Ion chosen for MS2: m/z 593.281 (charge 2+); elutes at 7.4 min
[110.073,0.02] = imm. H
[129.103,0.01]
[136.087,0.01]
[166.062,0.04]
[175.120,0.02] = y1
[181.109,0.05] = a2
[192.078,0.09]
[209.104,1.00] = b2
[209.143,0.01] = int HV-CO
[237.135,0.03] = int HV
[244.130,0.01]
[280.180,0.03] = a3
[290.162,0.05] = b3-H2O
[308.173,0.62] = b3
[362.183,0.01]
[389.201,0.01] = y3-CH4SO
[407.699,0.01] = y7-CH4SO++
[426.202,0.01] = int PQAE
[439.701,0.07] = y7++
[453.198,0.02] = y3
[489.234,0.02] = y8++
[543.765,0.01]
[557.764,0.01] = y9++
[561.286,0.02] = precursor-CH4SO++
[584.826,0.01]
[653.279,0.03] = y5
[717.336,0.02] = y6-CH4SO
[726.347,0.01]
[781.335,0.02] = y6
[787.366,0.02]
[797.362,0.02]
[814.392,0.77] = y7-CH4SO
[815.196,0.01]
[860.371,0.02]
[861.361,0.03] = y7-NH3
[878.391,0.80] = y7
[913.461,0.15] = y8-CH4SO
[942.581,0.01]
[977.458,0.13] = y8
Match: AHVPQAEM(ox)MR (tentative, 55%) / AHVPQAEMM(ox)R (tentative, 45%)
Protein match: Elongation factor G (DEACI_2069, A0A8S0VWZ4)
Measured neutral mass: 1184.547 Da

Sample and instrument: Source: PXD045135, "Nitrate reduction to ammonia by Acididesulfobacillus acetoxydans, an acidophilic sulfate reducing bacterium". The material is from Acididesulfobacillus acetoxydans. Sample conditions: strain: DSM 29876; material: cells; medium: anoxic basal medium with glycerol and yeast extract; time: mid-exponential phase; treatment: nitrate as electron acceptor (20 mM nitrate). Proteins were proteolysed with trypsin. The instrument was Orbitrap Exploris 480, and the fragmentation method was HCD.